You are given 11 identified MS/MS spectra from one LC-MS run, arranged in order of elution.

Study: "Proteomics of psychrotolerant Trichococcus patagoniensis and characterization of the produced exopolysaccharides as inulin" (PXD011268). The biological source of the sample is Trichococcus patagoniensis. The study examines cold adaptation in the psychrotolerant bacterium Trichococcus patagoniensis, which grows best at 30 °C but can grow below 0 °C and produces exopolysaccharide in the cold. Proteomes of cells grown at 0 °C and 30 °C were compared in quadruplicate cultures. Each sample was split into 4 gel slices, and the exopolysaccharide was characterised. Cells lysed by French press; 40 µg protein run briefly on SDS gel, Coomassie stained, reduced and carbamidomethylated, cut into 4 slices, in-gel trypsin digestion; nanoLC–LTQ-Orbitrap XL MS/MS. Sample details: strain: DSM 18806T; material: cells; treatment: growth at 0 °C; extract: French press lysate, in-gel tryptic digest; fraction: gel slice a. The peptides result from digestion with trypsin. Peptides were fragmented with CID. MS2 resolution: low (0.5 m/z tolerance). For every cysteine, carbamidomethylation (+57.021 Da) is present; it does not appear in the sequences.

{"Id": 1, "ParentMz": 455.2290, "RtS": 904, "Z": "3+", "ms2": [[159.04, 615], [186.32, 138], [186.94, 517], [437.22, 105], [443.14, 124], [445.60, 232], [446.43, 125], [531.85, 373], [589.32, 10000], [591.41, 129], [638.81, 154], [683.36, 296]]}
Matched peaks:
mz,ion
531.85,y9(2+)
589.32,y10(2+) +D
186.94,b2 +SV
159.04,a2
Best match: SVDAERETESLK (good)
Matched intensity: 90%

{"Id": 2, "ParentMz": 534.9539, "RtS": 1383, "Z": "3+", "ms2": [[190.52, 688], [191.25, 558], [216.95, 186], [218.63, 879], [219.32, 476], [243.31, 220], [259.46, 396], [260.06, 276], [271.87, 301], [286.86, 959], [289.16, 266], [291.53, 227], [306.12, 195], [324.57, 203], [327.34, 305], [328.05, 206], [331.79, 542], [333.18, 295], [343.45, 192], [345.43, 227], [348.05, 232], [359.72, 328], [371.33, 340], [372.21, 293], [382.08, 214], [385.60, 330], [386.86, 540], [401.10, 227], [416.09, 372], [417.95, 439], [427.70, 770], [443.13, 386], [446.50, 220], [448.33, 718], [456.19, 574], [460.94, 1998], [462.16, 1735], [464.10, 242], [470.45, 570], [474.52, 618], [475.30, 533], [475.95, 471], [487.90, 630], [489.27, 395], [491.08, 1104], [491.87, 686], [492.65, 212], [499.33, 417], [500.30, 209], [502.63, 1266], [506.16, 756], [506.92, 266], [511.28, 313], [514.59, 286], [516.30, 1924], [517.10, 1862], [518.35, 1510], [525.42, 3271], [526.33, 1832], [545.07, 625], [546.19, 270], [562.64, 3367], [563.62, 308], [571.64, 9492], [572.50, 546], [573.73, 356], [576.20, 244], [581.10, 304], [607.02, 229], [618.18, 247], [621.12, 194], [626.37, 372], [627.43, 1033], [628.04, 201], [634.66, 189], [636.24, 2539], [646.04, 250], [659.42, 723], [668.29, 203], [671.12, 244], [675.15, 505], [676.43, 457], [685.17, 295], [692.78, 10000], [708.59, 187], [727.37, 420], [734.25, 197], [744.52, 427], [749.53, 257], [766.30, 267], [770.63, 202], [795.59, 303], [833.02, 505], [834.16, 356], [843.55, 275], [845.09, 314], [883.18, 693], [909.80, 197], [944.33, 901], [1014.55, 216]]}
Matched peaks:
mz,ion
491.08,y4
944.33,y8
571.64,y10(2+) +PT
636.24,y11(2+) +E
692.78,y12(2+) +L
460.94,b4
562.64,y10-H2O(2+)
627.43,y11-H2O(2+)
Best match: AFLEPTPEQVKESK (firm)
Matched intensity: 40%

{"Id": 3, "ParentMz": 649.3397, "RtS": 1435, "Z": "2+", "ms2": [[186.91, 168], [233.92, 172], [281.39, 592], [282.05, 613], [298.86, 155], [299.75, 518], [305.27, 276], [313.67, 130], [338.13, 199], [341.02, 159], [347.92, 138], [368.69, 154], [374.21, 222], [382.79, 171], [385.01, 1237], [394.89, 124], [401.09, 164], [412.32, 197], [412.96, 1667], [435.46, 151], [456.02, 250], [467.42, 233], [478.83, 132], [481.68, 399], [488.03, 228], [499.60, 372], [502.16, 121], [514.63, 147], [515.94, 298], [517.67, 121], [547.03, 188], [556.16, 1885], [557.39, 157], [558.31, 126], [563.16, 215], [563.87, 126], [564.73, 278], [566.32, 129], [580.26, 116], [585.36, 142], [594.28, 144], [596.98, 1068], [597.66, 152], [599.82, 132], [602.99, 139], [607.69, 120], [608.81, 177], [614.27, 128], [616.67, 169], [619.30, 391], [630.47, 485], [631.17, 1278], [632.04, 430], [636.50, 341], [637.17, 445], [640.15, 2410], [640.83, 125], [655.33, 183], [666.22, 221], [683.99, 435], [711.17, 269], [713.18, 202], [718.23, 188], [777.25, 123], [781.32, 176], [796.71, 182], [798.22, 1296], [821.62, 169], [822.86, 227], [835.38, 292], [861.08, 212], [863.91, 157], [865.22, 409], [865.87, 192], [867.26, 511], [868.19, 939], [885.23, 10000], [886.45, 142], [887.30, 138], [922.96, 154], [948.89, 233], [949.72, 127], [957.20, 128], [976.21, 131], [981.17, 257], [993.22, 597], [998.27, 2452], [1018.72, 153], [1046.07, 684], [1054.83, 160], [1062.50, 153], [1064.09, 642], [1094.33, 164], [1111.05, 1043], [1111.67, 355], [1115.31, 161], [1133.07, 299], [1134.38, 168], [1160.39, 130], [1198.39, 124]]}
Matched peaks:
mz,ion
596.98,y5
798.22,y7 +NS
885.23,y8 +S
998.27,y9 +I
499.60,y9(2+)
556.16,y10(2+) +L
299.75,b3 +VSL
412.96,b4 +I
993.22,b9
1064.09,b10 +A
868.19,y8-NH3
981.17,y9-NH3
282.05,b3-H2O
385.01,a4
640.15,precursor-H2O(2+)
Best match: VSLISNSYEASK (firm)
Matched intensity: 56%

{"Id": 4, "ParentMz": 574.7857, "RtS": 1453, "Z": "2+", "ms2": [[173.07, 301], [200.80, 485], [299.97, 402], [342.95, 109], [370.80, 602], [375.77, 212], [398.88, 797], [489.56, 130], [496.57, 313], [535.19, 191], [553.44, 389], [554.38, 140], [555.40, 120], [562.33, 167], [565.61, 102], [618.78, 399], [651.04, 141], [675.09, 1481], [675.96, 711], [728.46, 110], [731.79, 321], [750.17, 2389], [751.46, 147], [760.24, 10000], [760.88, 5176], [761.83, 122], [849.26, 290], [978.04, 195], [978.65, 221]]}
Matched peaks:
mz,ion
750.17,y6
375.77,y6(2+)
849.26,y7 +V
299.97,b3 +VAE
398.88,b4 +V
Best match: VAEVPFESDR (good)
Matched intensity: 16%

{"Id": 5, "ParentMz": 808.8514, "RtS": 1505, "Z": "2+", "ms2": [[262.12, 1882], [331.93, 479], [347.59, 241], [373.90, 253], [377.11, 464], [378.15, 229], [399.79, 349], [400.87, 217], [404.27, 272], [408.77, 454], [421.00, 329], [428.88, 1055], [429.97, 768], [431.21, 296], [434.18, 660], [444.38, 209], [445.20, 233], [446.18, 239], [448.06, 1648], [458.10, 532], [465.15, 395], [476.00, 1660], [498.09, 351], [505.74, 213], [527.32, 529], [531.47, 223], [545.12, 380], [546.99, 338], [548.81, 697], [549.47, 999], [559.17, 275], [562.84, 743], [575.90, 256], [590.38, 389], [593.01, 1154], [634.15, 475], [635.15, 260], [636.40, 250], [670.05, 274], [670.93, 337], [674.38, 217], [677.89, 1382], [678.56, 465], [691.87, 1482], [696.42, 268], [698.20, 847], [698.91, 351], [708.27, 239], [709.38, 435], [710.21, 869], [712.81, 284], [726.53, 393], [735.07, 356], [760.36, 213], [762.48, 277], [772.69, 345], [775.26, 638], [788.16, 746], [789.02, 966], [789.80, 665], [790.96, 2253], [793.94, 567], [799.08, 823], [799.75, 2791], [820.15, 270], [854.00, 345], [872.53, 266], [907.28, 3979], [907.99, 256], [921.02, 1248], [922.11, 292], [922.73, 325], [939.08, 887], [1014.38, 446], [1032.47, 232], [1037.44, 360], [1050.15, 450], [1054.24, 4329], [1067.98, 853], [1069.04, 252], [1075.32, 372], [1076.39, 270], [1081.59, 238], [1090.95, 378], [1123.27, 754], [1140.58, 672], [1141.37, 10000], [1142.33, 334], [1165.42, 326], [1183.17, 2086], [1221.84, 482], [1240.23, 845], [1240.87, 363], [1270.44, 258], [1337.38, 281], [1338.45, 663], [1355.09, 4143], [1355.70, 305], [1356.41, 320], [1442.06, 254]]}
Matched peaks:
mz,ion
677.89,y6
907.28,y8 +TQ
1054.24,y9 +F
1141.37,y10 +S
476.00,b5
710.21,b7 +SF
939.08,b9 +TQ
1183.17,b11 +ED
788.16,y7-H2O
789.02,y7-NH3
1123.27,y10-H2O
458.10,b5-H2O
545.12,b6-H2O
691.87,b7-H2O
921.02,b9-H2O
1050.15,b10-H2O
448.06,a5
262.12,y2 or b3
1240.23,y11 or b12
1355.09,y12 or b13
799.75,precursor-H2O(2+)
1142.33,y10 iso1
Best match: FGGDVSFTQEDGDSR (firm)
Matched intensity: 56%

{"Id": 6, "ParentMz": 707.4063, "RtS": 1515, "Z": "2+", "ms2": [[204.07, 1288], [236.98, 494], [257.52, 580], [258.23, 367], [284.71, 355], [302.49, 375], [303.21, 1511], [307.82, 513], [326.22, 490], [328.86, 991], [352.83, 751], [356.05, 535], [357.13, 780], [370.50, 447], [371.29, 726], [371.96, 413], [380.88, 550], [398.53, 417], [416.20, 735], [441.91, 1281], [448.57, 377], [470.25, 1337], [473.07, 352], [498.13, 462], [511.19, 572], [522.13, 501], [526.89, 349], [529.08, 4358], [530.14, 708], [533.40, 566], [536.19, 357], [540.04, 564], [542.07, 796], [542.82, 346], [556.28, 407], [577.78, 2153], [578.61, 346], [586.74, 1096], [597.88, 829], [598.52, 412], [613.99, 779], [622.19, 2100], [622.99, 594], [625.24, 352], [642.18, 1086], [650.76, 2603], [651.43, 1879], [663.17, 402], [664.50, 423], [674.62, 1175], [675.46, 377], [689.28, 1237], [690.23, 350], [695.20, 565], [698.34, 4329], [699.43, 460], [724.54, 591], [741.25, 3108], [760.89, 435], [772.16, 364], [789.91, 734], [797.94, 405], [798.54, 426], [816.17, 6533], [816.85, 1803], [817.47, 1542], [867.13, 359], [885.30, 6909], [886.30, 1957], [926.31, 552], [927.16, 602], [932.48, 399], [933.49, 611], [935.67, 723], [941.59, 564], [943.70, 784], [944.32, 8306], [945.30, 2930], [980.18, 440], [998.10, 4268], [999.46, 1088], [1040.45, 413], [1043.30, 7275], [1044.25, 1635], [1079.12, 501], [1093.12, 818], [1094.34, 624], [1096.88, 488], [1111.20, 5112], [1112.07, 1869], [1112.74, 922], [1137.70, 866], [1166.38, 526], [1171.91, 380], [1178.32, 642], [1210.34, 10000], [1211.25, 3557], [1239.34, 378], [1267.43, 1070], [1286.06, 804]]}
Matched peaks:
mz,ion
204.07,y2 +GK
303.21,y3 +V
416.20,y4 +L
529.08,y5 +I
816.17,y8 +DGD
944.32,y9 +K
1043.30,y10 +V
586.74,y11(2+) +E
622.19,y12(2+) +A
650.76,y13(2+) +G
470.25,b5
885.30,b9
998.10,b10 +I
1111.20,b11 +L
1210.34,b12 +V
1267.43,b13 +G
511.19,y5-H2O
926.31,y9-H2O
577.78,y11-H2O(2+)
352.83,b4-H2O
695.20,b7-H2O
867.13,b9-H2O
441.91,a5
698.34,precursor-H2O(2+)
530.14,y5 iso1
886.30,b9 iso1
945.30,y9 iso1
1044.25,y10 iso1
1112.07,b11 iso1
1211.25,b12 iso1
Best match: IGAEVKDGDILVGK (firm)
Matched intensity: 66%

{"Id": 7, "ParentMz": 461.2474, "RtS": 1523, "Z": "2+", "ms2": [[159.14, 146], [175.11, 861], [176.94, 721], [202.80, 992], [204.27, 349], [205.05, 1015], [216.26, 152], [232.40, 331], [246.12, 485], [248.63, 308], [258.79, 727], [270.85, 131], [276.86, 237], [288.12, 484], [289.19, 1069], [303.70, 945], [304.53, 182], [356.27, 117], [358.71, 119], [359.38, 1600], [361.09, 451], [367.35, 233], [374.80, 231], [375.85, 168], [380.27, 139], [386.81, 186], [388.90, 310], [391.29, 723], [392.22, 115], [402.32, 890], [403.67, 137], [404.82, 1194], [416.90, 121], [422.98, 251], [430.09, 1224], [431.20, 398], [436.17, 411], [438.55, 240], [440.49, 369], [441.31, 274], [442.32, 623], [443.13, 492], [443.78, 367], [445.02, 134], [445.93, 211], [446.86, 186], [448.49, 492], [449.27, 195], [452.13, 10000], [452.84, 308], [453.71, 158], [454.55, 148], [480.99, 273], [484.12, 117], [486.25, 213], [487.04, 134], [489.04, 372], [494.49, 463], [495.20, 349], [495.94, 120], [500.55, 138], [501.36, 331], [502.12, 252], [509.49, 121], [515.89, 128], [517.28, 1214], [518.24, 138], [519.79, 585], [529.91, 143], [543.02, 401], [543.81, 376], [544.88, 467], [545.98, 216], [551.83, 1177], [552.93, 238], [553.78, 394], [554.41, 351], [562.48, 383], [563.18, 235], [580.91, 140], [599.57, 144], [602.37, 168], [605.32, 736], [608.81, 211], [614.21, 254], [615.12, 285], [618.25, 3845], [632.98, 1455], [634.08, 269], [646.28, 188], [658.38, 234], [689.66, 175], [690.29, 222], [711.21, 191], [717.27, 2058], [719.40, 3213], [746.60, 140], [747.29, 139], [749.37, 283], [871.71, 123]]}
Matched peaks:
mz,ion
175.11,y1 +R
289.19,y3 +GG
402.32,y4 +I
517.28,y5 +D
618.25,y6 +T
717.27,y7 +V
359.38,y7(2+)
205.05,b2 +GF
690.29,b7
176.94,a2
452.13,precursor-H2O(2+)
518.24,y5 iso1
Best match: GFVTDIGGR (firm)
Matched intensity: 42%

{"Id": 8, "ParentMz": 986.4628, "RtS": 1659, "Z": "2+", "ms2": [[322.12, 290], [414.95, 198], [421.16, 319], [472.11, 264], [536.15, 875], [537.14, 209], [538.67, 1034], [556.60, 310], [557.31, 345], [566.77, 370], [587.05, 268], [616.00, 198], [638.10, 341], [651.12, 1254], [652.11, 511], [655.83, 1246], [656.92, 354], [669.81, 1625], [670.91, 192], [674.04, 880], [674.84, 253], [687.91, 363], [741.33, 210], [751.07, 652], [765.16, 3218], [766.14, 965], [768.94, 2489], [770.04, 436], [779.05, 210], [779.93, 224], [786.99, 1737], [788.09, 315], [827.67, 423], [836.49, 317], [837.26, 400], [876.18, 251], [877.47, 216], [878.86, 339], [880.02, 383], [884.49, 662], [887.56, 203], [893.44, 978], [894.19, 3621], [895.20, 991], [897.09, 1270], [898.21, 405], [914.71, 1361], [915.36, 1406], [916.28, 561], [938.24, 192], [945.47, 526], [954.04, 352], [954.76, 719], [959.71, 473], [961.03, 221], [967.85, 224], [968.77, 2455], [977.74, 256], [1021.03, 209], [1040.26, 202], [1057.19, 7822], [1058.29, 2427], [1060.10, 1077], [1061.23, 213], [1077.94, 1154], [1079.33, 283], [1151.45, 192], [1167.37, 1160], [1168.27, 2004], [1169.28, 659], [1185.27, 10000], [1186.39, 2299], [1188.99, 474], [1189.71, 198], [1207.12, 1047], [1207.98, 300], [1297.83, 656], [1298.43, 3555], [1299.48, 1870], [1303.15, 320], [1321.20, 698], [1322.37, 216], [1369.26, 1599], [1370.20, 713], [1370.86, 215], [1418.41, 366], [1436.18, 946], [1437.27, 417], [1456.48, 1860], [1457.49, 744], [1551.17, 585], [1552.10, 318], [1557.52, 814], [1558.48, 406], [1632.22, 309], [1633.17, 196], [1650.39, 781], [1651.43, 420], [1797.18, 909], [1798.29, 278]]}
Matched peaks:
mz,ion
322.12,y2 +M(ox)R
421.16,y3 +V
536.15,y4 +D
651.12,y5 +D
765.16,y6 +N
894.19,y7 +E
1057.19,y8 +Y
1185.27,y9 +Q
1298.43,y10 +I
1369.26,y11 +A
1456.48,y12 +S
1557.52,y13 +T
893.44,y15(2+) +ID
674.04,b7
915.36,b9 +IQ
876.18,y7-H2O
1040.26,y8-NH3
1167.37,y9-H2O
1168.27,y9-NH3
1418.41,b13-H2O
537.14,y4 iso1
652.11,y5 iso1
766.14,y6 iso1
895.20,y7 iso1
916.28,b9 iso1
1058.29,y8 iso1
1169.28,y9-NH3 iso1
1186.39,y9 iso1
1299.48,y10 iso1
1370.20,y11 iso1
1457.49,y12 iso1
1558.48,y13 iso1
Best match: VSIDTSAIQYENDDVM(ox)R (firm)
Matched intensity: 59%

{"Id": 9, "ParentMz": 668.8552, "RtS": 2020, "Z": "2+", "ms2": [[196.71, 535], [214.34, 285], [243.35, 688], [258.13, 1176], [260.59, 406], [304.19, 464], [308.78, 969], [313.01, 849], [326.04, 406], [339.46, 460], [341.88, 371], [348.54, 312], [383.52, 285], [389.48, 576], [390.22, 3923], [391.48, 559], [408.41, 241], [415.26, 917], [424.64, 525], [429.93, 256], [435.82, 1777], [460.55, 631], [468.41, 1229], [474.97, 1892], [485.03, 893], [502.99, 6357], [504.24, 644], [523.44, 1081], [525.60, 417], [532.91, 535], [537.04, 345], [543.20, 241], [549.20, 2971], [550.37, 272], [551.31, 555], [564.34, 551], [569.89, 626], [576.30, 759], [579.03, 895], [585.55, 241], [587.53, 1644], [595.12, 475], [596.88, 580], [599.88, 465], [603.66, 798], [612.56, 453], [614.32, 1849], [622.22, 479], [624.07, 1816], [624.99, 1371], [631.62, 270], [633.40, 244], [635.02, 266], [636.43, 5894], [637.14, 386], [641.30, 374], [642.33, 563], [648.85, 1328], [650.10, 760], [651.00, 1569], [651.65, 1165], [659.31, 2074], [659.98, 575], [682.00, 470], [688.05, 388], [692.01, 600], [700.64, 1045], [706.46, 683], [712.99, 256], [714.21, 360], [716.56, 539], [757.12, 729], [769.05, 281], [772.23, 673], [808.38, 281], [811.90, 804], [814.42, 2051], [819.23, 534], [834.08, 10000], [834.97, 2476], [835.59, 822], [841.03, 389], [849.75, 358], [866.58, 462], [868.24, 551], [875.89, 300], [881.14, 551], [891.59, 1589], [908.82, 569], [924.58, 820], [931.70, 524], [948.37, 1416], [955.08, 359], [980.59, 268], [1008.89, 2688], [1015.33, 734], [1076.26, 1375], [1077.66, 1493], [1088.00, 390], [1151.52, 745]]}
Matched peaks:
mz,ion
435.82,y3 +NFR
624.07,y5 +TS
834.08,y7 +PI
1076.26,y9 +EL
390.22,b3 +IM(ox)E
502.99,b4 +L
814.42,b7 +PIT
1015.33,b9 +SN
485.03,b4-H2O
474.97,a4
834.97,y7 iso1
Best match: IM(ox)ELPITSNFR (firm)
Matched intensity: 33%

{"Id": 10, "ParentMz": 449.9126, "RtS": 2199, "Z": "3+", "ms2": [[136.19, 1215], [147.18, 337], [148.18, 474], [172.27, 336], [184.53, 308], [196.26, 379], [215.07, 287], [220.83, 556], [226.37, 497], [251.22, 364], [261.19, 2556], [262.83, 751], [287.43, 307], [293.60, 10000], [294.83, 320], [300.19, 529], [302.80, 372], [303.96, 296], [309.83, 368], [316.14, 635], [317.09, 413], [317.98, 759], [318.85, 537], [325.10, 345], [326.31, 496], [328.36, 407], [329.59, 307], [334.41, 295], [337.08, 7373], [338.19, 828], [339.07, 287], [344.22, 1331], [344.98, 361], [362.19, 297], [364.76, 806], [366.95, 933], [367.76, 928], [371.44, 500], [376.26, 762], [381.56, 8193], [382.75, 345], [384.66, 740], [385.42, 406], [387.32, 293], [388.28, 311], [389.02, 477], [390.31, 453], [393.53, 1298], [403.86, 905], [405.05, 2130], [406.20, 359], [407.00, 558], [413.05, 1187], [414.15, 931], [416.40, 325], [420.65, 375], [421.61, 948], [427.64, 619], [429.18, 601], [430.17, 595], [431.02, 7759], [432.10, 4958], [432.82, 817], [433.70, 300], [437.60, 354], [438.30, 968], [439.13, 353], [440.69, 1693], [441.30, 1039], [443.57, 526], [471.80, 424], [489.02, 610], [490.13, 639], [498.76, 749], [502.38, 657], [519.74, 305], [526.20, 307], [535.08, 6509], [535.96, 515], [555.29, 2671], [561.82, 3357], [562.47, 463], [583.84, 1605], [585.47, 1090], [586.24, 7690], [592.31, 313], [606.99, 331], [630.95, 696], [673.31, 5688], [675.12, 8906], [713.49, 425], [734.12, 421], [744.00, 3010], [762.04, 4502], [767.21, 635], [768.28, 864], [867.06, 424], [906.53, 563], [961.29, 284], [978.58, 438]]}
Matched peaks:
mz,ion
261.19,y2 +NK
586.24,y5 +PID
293.60,y5(2+)
673.31,y6 +S
337.08,y6(2+)
393.53,y7(2+) +L
220.83,b2 +YG
675.12,b6
762.04,b7 +S
381.56,b7(2+)
768.28,y7-H2O
555.29,y10-H2O(2+)
583.84,y11-H2O(2+)
535.08,b10-H2O(2+)
Best match: YGLEVLSPIDNK (firm)
Matched intensity: 51%

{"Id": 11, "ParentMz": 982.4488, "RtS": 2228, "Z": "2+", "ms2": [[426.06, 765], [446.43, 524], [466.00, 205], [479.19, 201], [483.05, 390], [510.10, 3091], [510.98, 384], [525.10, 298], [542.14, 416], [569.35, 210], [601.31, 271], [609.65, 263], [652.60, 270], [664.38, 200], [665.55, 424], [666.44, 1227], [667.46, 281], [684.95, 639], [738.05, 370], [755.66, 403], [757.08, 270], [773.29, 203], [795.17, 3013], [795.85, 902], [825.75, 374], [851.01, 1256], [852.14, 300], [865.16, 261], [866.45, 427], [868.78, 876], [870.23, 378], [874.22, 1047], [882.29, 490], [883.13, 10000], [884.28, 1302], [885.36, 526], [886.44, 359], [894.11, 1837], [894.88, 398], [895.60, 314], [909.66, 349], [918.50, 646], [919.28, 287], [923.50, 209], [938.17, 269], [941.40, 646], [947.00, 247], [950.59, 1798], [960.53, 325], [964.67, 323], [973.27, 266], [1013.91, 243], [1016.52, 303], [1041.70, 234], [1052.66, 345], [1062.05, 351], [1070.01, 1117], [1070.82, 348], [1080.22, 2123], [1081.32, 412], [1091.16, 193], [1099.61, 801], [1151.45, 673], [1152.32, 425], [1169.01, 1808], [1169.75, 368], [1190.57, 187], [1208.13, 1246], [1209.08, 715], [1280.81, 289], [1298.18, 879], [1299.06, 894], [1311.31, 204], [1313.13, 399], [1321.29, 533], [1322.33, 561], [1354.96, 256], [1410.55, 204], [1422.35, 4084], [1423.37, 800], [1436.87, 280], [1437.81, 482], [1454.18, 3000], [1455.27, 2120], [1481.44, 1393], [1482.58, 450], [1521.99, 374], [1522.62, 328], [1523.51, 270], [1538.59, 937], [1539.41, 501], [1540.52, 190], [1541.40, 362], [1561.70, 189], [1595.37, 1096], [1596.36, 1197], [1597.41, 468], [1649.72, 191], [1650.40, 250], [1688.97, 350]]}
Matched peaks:
mz,ion
510.10,y4
795.17,y7 +EGV
894.11,y8 +V
1080.22,y9 +W
1208.13,y10 +Q
1321.29,y11 +I
1481.44,y12 +C
1596.36,y13 +D
883.13,y15(2+) +PA
483.05,b6
1070.01,b10
1298.18,b12 +VE
1454.18,b14 +GV
1541.40,b15 +S
1650.40,y14-NH3
738.05,b8-H2O
510.98,y4 iso1
1070.82,b10 iso1
1081.32,y9 iso1
1209.08,y10 iso1
1299.06,b12 iso1
1455.27,b14 iso1
1482.58,y12 iso1
1597.41,y13 iso1
Best match: AGAPADCIQWVEGVSM(ox)EK (firm)
Matched intensity: 48%